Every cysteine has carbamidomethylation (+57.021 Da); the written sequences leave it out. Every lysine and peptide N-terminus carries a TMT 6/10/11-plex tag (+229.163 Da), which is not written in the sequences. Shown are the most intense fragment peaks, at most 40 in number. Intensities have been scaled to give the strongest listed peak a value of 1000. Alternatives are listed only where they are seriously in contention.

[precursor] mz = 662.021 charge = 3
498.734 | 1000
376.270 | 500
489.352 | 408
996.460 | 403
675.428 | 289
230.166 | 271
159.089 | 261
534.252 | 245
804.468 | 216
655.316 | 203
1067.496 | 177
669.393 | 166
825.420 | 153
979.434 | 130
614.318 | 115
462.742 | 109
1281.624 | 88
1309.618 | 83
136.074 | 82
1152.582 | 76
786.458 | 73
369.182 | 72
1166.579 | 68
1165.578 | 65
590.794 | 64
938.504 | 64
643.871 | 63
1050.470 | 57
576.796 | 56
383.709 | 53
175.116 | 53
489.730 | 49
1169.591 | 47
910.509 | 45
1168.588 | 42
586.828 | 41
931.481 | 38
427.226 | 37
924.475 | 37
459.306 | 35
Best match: RMNYSDAIEWLK (0.99)
Elemental formula: C84[13C]8H144N20[15N]2O24S
Intensity explained: 78%
Cleavages seen: 6 of 11
From protein: Asparagine--tRNA ligase, cytoplasmic (Nars1, Q8BP47)
Protein's organism: Mus musculus
Measured neutral mass: 1983.041 Da
Annotation: {"376.270": "y1", "489.352": "y2", "675.428": "y3", "804.468": "y4", "996.460": "b6", "498.734": "b6²⁺", "1067.496": "b7", "534.252": "b7²⁺", "590.794": "b8²⁺", "1309.618": "b9", "655.316": "b9²⁺", "786.458": "y4-H2O", "614.318": "b3-NH3", "979.434": "b6-NH3", "489.730": "b6-H2O²⁺", "1050.470": "b7-NH3", "1281.624": "a9", "136.074": "imm. Y", "159.089": "imm. W", "230.166": "whole tag"}

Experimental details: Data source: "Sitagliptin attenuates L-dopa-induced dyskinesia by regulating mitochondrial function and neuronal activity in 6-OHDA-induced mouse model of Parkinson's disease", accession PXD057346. This sample is of Mus musculus origin. Recorded for this sample: run type: fraction series; material: striatum; mixed conditions: vehicle + L-dopa and sitagliptin + L-dopa; fraction: fraction 11. The protein sample was treated with trypsin for digestion. The fragmentation method was HCD, and the measurements were made on Orbitrap Exploris 240.